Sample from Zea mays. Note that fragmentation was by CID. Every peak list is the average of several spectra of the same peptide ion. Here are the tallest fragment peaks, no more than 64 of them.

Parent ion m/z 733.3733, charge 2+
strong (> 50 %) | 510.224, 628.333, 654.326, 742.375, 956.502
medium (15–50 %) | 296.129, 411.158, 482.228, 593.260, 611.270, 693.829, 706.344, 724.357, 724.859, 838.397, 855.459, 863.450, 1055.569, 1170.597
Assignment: GTHDVTINPGLEGR - 0.99
Chemical formula: C61H100N20O22
Calculated monoisotopic mass: 1464.7321 Da
Intensity explained: 88%
Bond coverage: 7 of 13
Fragment annotation:
- 296.129: b3
- 411.158: b4
- 482.228: a5
- 510.224: b5
- 593.260: b6-H2O
- 611.270: b6
- 628.333: y6
- 654.326: y12^2+
- 706.344: b7-H2O
- 724.357: b7
- 742.375: y7
- 838.397: b8
- 855.459: y8
- 956.502: y9
- 1055.569: y10
- 1170.597: y11